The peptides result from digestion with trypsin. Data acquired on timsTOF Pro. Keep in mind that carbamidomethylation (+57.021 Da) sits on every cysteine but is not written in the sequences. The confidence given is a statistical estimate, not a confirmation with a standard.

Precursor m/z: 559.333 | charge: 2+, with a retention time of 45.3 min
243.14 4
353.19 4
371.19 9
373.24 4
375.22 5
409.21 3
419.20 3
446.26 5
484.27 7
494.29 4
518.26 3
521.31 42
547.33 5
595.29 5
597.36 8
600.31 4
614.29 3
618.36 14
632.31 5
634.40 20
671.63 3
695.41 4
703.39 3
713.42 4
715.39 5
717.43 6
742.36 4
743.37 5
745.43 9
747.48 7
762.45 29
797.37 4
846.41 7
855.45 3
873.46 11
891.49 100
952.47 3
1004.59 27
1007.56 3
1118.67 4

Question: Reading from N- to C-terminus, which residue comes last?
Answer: Lysine (K).

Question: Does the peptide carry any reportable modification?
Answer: None to report.

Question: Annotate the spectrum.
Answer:
| m/z | ion |
|---|---|
| 521.31 | y4 |
| 634.40 | y5 +I |
| 762.45 | y6 +Q |
| 891.49 | y7 +E |
| 1004.59 | y8 +L |
| 484.27 | b4 |
| 597.36 | b5 +I |
| 745.43 | y6-NH3 |
| 371.19 | internal LEQ |
| 518.26 | internal EQIF |

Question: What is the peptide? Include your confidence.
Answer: ILEQIFNIK
Conf.: 0.99
Competing matches: none

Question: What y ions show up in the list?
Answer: y4, y5, y6, y7 and y8.

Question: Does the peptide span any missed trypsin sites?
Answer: None.

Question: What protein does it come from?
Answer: Uncharacterized protein (BKM63_06150, A0A1J7C9U4), residues 551 to 559 (other genes whose proteins hold it: 1).